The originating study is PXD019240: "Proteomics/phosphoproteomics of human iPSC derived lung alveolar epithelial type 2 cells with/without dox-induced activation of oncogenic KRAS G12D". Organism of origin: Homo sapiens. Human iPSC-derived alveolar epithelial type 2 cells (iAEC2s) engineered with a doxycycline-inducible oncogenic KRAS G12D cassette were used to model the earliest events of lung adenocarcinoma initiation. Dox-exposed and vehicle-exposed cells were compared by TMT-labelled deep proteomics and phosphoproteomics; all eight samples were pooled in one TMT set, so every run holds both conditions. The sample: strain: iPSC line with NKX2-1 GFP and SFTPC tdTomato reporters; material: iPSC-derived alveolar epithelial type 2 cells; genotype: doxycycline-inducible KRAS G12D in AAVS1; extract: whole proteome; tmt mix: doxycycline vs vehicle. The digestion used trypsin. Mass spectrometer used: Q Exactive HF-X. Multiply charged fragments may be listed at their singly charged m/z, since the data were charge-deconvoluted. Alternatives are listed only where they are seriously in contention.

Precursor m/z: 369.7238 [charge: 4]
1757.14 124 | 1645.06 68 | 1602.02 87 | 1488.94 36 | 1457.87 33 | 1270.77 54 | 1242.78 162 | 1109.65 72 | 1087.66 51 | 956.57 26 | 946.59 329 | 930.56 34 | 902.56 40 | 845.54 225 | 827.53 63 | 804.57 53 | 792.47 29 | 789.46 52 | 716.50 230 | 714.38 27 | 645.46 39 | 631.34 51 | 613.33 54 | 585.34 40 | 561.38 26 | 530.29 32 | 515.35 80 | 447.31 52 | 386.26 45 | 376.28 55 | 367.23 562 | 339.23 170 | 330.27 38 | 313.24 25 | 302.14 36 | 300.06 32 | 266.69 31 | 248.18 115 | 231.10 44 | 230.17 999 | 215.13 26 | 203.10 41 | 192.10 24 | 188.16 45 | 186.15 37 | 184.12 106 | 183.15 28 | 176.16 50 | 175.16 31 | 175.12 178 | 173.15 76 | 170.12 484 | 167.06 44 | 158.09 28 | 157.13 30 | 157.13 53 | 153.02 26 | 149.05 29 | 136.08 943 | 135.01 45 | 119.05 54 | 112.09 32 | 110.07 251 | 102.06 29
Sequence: [TMT6plex]-HYTEAIK[TMT6plex]R, 0.99
PTMs: a TMT 6/10/11-plex tag on the N-terminus and a TMT 6/10/11-plex tag on K7; Calculated mass: 1474.8662 Da; Precursor error: -0.1 ppm; Bond coverage: 7 of 7; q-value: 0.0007; Taxon: Homo sapiens; Precursor neutral mass: 1474.866 Da
Labelled peaks:
102.06	imm(E)
110.07	imm(H)
112.09	imm(R-NH3)
136.08	imm(Y)
158.09	y(1)-NH3
175.12	y(1)
184.12	b(1)++
203.10	TE-CO internal
230.17	cleaved tag
231.10	TE internal
266.69	y(2)++
302.14	TEA internal
339.23	a(1)
367.23	b(1)
515.35	y(2)-NH3
530.29	b(2)
613.33	b(3)-H2O
631.34	b(3)
645.46	y(3)
716.50	y(4)
827.53	y(5)-H2O
845.54	y(5)
946.59	y(6)
1109.65	y(7)